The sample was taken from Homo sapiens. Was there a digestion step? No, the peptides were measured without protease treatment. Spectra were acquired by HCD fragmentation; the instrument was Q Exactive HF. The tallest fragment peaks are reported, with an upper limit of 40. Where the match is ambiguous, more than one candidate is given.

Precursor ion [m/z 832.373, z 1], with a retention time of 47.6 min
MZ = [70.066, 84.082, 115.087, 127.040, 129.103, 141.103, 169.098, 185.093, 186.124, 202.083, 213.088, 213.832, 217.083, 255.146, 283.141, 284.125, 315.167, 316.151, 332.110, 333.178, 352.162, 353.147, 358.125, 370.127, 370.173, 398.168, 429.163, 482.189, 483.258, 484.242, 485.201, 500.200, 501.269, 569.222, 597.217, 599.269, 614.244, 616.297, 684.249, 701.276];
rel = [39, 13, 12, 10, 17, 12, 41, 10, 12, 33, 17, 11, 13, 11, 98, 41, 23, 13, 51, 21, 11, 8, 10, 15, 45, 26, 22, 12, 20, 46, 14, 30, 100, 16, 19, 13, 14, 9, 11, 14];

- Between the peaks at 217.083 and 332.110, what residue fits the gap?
  Gap 115.027: aspartate (D), residue mass 115.027.

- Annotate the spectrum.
  333.178  y3+
501.269  y5+
616.297  y6+
217.083  b2+
332.110  b3+
429.163  b4+
500.200  b5+
614.244  b6+
701.276  b7+
315.167  y3-H2O+
483.258  y5-H2O+
484.242  y5-NH3+
599.269  y6-NH3+
482.189  b5-H2O+
597.217  b6-NH3+
684.249  b7-NH3+
141.103  internal PA-CO
169.098  internal PA
185.093  internal DP-CO
202.083  internal NS
213.088  internal DP
283.141  internal PAN
284.125  internal DPA
370.173  internal PANS
398.168  internal DPAN
70.066  imm. P

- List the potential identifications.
  1) SEDPANSL [0.99]